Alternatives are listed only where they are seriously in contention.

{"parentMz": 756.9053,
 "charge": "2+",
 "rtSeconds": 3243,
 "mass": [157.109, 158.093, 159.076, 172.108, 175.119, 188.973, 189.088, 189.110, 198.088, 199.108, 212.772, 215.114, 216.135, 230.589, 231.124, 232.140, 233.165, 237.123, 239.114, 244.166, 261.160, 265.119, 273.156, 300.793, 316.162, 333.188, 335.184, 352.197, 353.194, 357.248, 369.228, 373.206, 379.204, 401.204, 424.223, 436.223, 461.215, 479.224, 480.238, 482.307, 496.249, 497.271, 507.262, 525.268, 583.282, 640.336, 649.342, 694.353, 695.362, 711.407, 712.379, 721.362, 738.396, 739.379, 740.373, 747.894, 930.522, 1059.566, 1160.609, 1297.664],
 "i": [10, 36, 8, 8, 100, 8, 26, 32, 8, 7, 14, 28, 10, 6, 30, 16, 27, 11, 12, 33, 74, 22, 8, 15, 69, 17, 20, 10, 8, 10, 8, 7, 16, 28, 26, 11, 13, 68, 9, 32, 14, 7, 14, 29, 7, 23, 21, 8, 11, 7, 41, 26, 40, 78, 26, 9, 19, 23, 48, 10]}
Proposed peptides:
- SKHTETAEVLLER - fairly confident, 85%
Mods: none
Elemental formula: C64H109N19O23
Calculated monoisotopic mass: 1511.7944 Da
Mass error: +1.1 ppm
Cleavages seen: 5 of 12
Protein: 3-hydroxyisobutyryl-CoA hydrolase, mitochondrial (Hibch, Q5XIE6)
Protein's organism: Rattus norvegicus
Measured neutral mass: 1511.796 Da
Matched peaks:
y_1-H2O	157.11
y_1-NH3	158.09
y_1	175.12
b_2-NH3	199.11
b_2	216.14
b_3-H2O	335.18
b_3	353.19
TAEV internal	401.20
b_4-H2O	436.22
KHTE internal	496.25
b_5	583.28
y_11-H2O++	640.34
y_11++	649.34
p-H2O++	747.89
y_8	930.52
y_9	1059.57
y_10	1160.61
y_11	1297.66

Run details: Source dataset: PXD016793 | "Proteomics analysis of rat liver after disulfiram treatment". Taxonomy: Rattus norvegicus. Sample details: strain: Sprague-Dawley; material: liver; treatment: none (standard diet alone); dose: 0 mg/kg body weight; medium: standard diet; time: 12 weeks. Cleaved with trypsin. Instrument: Q Exactive (fragmentation by HCD).